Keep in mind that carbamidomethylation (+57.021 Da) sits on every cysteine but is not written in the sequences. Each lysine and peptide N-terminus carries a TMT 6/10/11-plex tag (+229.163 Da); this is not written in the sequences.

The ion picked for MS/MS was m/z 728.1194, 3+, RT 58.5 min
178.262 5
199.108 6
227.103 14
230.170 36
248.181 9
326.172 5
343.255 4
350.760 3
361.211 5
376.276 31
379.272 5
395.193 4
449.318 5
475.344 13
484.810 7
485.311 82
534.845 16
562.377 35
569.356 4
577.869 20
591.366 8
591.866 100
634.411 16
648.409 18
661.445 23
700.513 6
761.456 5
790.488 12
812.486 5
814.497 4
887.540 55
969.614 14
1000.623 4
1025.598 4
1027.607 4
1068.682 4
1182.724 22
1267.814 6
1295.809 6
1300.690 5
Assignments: 376.28 y1; 475.34 y2; 562.38 y3; 661.45 y4; 790.49 y5; 887.54 y6; 1000.62 y7; 343.26 b1; 700.51 b2; 350.76 b2²⁺; 379.27 b3²⁺; 969.61 b5; 485.31 b5²⁺; 1068.68 b6; 534.85 b6²⁺; 1182.72 b7; 591.87 b7²⁺; 1295.81 b8; 648.41 b8²⁺; 761.46 b10²⁺; 1267.81 a8; 199.11 internal PE-CO; 227.10 internal PE; 326.17 internal PEV; 230.17 tag ion
Best candidate: LKGPDVNLPEVSVK [99%]
PTMs: only the fixed ones | Molecular formula: C91[13C]12H175N20[15N]3O27 | Theoretical neutral mass: 2181.3341 Da | Matched intensity: 83% | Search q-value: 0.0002 | Precursor neutral mass: 2181.336 Da | Residues whose order the peaks leave open: P4-D5

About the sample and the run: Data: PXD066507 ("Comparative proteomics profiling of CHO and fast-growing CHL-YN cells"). The biological source of the sample is Cricetulus griseus. Sample conditions: tmt channels: CHO-K1-IgG cells, CHL-YN-IgG cells, lung tissue (triplicates); fraction: 12. Proteolysis: trypsin. Fragment spectra were generated by HCD and measured on Orbitrap Fusion Lumos.